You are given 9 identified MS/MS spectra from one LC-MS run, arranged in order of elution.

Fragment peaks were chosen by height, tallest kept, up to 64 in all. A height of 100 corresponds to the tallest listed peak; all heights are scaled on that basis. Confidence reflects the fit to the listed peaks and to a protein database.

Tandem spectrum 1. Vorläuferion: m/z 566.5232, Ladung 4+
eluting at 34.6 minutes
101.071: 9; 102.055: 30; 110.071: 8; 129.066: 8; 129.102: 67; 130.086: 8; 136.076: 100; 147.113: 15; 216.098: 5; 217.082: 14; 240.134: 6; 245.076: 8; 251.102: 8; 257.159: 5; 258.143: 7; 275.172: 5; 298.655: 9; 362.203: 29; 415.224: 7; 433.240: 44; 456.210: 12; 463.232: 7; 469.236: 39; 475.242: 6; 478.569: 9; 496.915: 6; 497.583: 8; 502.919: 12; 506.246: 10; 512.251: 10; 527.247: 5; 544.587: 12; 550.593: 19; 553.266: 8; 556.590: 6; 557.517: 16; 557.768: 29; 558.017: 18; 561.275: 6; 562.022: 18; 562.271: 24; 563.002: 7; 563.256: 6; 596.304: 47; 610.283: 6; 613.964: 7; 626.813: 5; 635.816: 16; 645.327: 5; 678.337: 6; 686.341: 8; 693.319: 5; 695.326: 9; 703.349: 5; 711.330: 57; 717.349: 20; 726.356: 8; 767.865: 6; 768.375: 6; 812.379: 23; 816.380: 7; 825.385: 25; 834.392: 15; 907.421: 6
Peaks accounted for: 101.07: imm. Q | 102.06: a1 | 129.07: int. AG | 129.10: y1-H2O | 130.09: y1-NH3 | 136.08: imm. Y | 147.11: y1 | 216.10: int. SQ | 217.08: int. TD | 257.16: y2-H2O | 258.14: y2-NH3 | 275.17: y2 | 298.66: y5++ | 362.20: y3 | 433.24: y4 | 456.21: b4-H2O | 527.25: b5-H2O | 562.02: prec-H2O++++ | 562.27: prec-NH3++++ | 596.30: y5 | 635.82: b12-H2O++ | 678.34: y18+++ | 693.32: y6-H2O | 711.33: y6 | 717.35: b13-H2O++ | 726.36: b13++ | 812.38: y7 | 825.39: b15-H2O++ | 834.39: b15++
Possible sequences:
1. ETKDATKEKAGEYTDYASQK 90%
Formula: C96H151N25O38 | Bond coverage: 8 of 19

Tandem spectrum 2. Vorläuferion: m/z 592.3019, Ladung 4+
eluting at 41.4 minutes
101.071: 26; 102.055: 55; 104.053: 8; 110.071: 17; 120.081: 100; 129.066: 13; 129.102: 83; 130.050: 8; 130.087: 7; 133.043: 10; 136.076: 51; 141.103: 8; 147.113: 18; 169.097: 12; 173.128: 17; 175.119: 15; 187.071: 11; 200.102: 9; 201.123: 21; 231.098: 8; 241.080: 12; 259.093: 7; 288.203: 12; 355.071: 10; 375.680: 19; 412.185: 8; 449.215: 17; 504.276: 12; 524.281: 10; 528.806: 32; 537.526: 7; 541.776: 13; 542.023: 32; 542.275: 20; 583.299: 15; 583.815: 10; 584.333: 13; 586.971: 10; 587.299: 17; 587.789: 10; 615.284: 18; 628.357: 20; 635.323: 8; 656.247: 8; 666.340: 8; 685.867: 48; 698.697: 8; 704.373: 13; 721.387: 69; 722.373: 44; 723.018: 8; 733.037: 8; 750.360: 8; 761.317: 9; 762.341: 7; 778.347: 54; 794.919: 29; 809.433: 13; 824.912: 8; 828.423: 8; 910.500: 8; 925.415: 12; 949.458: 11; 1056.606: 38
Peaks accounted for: 101.07: imm. Q | 102.06: imm. E | 120.08: imm. F | 129.10: y1-H2O | 130.09: y1-NH3 | 136.08: imm. Y | 147.11: y1 | 187.07: int. AD | 200.10: int. AQ | 231.10: int. EE-CO | 241.08: int. EE-H2O | 259.09: int. EE | 412.19: int. DAQP | 528.81: y9++ | 615.28: b5 | 628.36: y11++ | 685.87: y12++ | 721.39: y13++ | 761.32: b6-NH3 | 778.35: b6 | 794.92: y14++ | 925.42: b7 | 1056.61: y9
Possible sequences:
1. NQRESYFADAQPLQKEEGKK 90%
Formula: C102H160N30O35 | Bond coverage: 7 of 19

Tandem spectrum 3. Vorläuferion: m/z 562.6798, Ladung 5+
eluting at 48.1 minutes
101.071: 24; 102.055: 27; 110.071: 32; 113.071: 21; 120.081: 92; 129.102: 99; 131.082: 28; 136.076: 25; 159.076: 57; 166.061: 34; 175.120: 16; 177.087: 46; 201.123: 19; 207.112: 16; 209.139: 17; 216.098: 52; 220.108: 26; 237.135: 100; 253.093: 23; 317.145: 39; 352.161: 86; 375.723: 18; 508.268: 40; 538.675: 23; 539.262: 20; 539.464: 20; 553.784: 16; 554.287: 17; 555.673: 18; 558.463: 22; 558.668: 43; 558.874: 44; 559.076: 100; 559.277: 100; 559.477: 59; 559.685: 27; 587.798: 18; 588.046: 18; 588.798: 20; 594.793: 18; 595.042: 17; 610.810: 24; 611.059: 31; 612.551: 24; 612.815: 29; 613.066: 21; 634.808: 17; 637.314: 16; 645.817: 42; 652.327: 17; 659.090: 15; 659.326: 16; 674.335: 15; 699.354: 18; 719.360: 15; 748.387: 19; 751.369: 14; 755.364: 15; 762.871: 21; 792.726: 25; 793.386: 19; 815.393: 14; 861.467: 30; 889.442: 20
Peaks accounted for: 101.07: imm. Q | 102.06: imm. E | 110.07: imm. H | 120.08: imm. F | 159.08: y2-H2O | 177.09: y2 | 201.12: int. VT | 209.14: a2 | 216.10: y3-H2O | 237.14: b2 | 253.09: int. HD | 317.15: y4-H2O | 352.16: b3 | 508.27: b11++ | 559.08: prec-H2O^5 | 559.28: prec-NH3^5 | 559.48: prec-NH3^5 isotope | 637.31: b14-NH3++ | 674.34: b15++ | 719.36: y8 | 792.73: b24+++ | 815.39: y17-H2O++
Possible sequences:
1. VHDPAGKGGPVFGAGKDEDKQDLGVTGTG 90%
Formula: C120H189N35O43 | Bond coverage: 7 of 28

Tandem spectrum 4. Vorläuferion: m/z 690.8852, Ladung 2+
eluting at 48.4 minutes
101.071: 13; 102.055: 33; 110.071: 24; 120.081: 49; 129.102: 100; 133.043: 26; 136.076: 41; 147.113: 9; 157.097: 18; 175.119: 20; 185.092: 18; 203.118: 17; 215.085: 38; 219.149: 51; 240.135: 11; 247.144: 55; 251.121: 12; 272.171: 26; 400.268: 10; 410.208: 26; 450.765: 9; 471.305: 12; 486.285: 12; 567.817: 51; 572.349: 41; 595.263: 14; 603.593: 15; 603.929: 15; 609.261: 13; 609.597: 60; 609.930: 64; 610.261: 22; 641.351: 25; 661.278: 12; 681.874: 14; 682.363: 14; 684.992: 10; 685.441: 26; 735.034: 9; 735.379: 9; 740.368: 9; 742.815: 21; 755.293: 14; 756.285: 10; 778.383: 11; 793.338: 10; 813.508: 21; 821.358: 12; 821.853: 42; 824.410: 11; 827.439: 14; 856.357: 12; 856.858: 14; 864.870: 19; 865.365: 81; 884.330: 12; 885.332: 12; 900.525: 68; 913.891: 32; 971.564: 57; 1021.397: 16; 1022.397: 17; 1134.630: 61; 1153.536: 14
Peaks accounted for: 101.07: imm. Q | 120.08: imm. F | 136.08: imm. Y | 175.12: y1 | 219.15: a2 | 247.14: b2 | 272.17: y2 | 400.27: y3 | 410.21: b3 | 450.77: y8++ | 471.31: y4 | 486.29: y9++ | 567.82: y10++ | 572.35: y5 | 641.35: y11++ | 681.87: prec-H2O++ | 685.44: y6 | 900.53: y8 | 971.56: y9 | 1134.63: y10
Possible sequences:
1. VFYASQITAKPR 99%
Formula: C64H101N17O17 | Bond coverage: 10 of 11

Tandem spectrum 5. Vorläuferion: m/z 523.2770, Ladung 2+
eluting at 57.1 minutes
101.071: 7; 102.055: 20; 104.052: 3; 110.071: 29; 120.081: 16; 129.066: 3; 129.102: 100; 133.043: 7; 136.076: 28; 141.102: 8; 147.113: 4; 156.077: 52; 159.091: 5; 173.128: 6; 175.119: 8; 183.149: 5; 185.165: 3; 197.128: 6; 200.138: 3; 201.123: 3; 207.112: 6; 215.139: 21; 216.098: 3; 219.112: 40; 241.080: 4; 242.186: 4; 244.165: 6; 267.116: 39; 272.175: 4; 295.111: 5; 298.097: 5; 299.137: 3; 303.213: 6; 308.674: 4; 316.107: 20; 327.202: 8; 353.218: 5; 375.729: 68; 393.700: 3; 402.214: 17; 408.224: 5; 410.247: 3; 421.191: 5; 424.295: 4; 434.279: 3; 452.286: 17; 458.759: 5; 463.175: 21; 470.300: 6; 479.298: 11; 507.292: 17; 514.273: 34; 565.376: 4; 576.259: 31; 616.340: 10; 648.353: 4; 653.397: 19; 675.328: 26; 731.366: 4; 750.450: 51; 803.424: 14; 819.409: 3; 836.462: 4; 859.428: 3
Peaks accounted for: 102.06: a1 | 110.07: imm. H | 120.08: imm. F | 133.04: imm. C(cam) | 156.08: y1 | 215.14: a2 | 298.10: y2-H2O | 316.11: y2 | 353.22: b3-H2O | 393.70: y6-NH3++ | 402.21: y6++ | 421.19: int. IFC[Carbamidomethyl] | 452.29: b4-H2O | 458.76: y7++ | 463.18: y3 | 470.30: b4 | 514.27: prec-H2O++ | 576.26: y4 | 675.33: y5 | 803.42: y6
Possible sequences:
1. ELKVIFC[Carbamidomethyl]H 99%
Formula: C48H76N12O12S | Bond coverage: 7 of 7

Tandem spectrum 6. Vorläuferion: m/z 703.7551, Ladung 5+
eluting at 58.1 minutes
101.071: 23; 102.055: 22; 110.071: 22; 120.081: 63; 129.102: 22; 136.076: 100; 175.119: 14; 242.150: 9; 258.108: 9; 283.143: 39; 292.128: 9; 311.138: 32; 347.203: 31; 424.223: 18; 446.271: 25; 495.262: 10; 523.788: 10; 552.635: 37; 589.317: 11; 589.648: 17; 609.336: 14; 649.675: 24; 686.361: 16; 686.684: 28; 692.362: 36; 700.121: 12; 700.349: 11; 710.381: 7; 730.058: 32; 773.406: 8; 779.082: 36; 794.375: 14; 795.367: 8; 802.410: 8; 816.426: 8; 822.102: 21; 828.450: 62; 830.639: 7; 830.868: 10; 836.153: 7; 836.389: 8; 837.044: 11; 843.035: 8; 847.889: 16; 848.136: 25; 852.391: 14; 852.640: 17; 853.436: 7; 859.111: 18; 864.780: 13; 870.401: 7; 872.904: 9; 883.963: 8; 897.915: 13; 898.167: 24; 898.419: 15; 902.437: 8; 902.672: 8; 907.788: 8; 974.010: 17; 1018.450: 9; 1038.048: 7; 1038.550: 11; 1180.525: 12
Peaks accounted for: 101.07: imm. Q | 102.06: imm. E | 120.08: imm. F | 136.08: imm. Y | 175.12: y1 | 242.15: int. LQ | 258.11: int. QE | 283.14: a2 | 292.13: int. QY | 311.14: b2 | 424.22: b3 | 495.26: b4 | 523.79: y10++ | 552.64: y15+++ | 649.68: y17+++ | 692.36: y18+++ | 700.35: prec-NH3^5 | 730.06: y19+++ | 779.08: y20+++ | 794.38: b7 | 822.10: y21+++ | 828.45: y15++ | 864.78: y22+++ | 883.96: y16-NH3++ | 907.79: y23+++ | 974.01: y17++ | 1038.05: y18++ | 1180.53: b10
Possible sequences:
1. FYLAGNQEQEFLQYQPQKQQGGTQSQKGKR 90%
Formula: C154H236N46O49 | Bond coverage: 13 of 29
Likely interfering peptide: HYDDQGRKVDEYGNVEKQTDEYGNPVHAASVTYVATR/6 at m/z 702.83, with 347.20: y3 | 446.27: y4 | 609.34: y5 | 710.38: y6 | 1038.55: y10

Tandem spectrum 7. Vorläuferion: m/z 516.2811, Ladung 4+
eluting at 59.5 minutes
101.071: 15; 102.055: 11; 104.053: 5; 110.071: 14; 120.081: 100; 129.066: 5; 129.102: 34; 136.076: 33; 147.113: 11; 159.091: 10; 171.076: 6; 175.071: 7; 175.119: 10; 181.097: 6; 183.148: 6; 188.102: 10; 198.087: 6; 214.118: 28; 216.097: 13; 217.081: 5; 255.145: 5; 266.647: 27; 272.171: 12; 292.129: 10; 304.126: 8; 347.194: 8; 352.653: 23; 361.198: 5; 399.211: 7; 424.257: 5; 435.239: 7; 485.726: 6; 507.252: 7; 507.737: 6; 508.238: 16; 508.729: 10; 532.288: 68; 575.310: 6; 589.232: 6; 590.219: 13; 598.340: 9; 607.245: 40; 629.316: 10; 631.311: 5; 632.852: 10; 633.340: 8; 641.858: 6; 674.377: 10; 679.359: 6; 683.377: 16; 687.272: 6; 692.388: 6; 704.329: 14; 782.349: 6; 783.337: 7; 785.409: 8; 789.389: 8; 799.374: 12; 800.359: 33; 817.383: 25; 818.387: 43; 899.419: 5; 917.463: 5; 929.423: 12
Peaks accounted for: 102.06: imm. E | 120.08: imm. F | 136.08: imm. Y | 175.12: y1 | 217.08: b2 | 255.15: y2-NH3 | 266.65: y4++ | 272.17: y2 | 424.26: int. PVLGG | 435.24: y3 | 532.29: y4 | 598.34: b12++ | 632.85: b13-H2O++ | 633.34: b13-NH3++ | 641.86: b13++ | 679.36: y5 | 683.38: b14-H2O++ | 692.39: b14++
Possible sequences:
1. SEKLARPVLGGSSTFPYPR 90%
Formula: C93H148N26O27 | Bond coverage: 8 of 18

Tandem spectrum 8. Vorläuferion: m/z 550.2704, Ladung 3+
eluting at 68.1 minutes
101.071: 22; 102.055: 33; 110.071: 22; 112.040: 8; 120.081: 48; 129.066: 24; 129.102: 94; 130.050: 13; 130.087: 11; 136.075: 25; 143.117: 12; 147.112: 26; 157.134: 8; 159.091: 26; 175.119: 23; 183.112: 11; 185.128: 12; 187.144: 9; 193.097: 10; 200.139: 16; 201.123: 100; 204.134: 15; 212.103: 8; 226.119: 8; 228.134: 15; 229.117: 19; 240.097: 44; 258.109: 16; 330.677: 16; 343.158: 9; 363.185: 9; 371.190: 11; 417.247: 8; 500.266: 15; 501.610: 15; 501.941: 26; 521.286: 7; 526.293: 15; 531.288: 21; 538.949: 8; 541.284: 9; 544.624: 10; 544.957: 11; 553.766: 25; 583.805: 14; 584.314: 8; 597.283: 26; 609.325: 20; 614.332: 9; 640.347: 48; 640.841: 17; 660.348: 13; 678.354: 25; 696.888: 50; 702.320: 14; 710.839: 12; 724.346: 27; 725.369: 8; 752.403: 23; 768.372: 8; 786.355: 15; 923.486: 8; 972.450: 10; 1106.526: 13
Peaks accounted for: 110.07: imm. H | 129.10: y1-H2O | 130.09: y1-NH3 | 136.08: imm. Y | 147.11: y1 | 201.12: a2 | 204.13: y2 | 229.12: b2 | 343.16: b3 | 553.77: y9++ | 597.28: y10++ | 710.84: y12++ | 1106.53: y9
Possible sequences:
1. DLNLSPNHYDLYGK 90%
Formula: C74H109N19O24 | Bond coverage: 6 of 13

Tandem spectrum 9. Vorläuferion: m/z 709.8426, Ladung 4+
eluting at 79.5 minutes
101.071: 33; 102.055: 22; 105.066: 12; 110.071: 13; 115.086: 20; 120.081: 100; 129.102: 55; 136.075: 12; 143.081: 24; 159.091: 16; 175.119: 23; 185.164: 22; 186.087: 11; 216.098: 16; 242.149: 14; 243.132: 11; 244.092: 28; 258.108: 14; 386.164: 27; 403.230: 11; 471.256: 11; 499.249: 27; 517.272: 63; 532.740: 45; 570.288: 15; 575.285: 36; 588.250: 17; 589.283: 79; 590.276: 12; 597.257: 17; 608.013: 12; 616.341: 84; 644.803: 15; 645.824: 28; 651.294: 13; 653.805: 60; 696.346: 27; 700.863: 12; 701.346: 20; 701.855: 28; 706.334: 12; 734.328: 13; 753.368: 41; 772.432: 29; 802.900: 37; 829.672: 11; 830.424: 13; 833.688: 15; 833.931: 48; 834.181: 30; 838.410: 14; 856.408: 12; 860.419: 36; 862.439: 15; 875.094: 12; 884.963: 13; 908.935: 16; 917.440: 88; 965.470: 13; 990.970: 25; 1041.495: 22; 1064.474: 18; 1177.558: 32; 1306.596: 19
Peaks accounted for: 101.07: imm. Q | 102.06: imm. E | 115.09: a2 | 120.08: imm. F | 143.08: b2 | 175.12: y1 | 186.09: int. GQ | 216.10: int. DQ-CO | 242.15: int. QI | 244.09: int. DQ | 258.11: b3 | 386.16: b4 | 403.23: y3 | 471.26: a5 | 499.25: b5 | 517.27: y4 | 570.29: b6 | 616.34: y5 | 753.37: y13++ | 772.43: y7 | 802.90: y14++ | 838.41: b9-H2O | 856.41: b9 | 860.42: y15++ | 908.94: y16-NH3++ | 917.44: y16++ | 990.97: y17++ | 1041.50: y18++
Possible sequences:
1. AADQIAGQTFNDVGRFDEEGVVNVER 99%
Formula: C120H186N36O44 | Bond coverage: 16 of 25

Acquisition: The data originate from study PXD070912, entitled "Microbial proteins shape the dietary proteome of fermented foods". The sample: material: tempeh; extract: SDS lysate, S-Trap tryptic peptides. Protease for the digest: trypsin. Which instrument and fragmentation? Orbitrap Exploris 480 and HCD.